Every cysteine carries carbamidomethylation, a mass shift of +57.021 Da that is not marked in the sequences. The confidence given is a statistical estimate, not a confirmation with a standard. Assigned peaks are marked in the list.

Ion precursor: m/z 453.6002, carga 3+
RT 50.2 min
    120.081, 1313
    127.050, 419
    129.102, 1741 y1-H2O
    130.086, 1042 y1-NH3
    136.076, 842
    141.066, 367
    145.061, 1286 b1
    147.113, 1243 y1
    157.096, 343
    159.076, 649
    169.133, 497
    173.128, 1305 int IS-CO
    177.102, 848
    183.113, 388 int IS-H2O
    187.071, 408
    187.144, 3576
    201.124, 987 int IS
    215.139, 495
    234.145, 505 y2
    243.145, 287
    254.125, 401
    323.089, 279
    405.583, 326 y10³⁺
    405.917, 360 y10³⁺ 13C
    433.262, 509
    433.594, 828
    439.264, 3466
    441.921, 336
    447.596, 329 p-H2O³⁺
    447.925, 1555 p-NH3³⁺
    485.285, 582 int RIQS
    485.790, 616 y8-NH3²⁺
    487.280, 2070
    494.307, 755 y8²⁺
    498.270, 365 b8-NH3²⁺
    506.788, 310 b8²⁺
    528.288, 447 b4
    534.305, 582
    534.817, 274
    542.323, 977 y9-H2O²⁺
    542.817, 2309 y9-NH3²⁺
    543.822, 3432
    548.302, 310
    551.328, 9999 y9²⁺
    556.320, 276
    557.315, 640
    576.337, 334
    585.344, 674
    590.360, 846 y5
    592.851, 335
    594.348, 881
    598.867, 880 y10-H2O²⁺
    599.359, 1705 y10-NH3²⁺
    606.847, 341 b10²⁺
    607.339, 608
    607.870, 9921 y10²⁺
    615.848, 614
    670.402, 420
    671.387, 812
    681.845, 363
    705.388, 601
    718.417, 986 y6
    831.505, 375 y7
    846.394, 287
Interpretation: [Carbamyl]-TLNRIQSRISK
Est. probability: 0.85
Close rivals: none close
Chemical formula: C56H103N21O18
Bond coverage: 9 of 10
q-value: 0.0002
Protein match: U5 small nuclear ribonucleoprotein 200 kDa helicase (LOC113505650, A0A7E5WTU0)
Residues: 483-493
Neutral mass: 1357.779 Da

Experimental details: Taxonomy: Trichoplusia ni. Conditions of this sample: strain: High Five cells; material: purified recombinant human UBR4/KCMF1/CALM1 complex with copurified insect proteins; extract: HisTrap affinity and size-exclusion purification. For digestion, trypsin was used. MS2 spectra: HCD, acquired on Orbitrap Exploris 480.